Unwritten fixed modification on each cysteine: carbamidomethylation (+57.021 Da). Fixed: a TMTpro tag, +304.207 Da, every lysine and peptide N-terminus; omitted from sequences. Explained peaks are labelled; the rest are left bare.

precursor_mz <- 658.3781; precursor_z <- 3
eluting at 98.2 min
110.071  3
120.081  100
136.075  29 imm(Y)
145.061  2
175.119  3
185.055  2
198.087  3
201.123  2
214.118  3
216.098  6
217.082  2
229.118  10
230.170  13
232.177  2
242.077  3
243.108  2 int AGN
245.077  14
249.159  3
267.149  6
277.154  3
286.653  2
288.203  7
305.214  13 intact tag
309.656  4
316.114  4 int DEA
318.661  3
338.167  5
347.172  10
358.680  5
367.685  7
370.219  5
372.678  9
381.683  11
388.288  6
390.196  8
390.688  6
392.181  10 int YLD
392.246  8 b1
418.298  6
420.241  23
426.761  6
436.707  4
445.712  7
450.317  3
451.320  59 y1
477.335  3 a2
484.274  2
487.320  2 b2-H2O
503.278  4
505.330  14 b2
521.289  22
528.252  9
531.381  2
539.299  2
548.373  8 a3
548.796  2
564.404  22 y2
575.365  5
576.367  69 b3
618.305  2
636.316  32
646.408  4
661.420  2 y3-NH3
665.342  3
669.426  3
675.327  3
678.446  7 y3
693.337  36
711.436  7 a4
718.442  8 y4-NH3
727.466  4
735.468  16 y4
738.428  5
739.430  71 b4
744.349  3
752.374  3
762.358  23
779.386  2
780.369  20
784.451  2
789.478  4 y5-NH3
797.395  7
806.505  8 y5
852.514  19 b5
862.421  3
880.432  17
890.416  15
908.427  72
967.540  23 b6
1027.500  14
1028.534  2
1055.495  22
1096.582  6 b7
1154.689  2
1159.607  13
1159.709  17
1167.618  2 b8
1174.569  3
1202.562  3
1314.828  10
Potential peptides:
- SIAYLDEAAGNLK: firm
PTMs: only the fixed ones
Precursor mass error: -0.1 ppm
Matched intensity: 37%
Bonds covered: 12 of 12
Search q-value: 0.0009
Taxon: Mus musculus
Neutral mass: 1972.112 Da
Stretches of unproven order: none

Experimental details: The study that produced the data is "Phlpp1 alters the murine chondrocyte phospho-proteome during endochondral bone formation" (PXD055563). The sample was sourced from Mus musculus. Conditions of this sample: material: chondrocytes; extract: total protein (unenriched); fraction: 06. Protein digestion was performed with trypsin. Spectra were acquired on Orbitrap Fusion Lumos.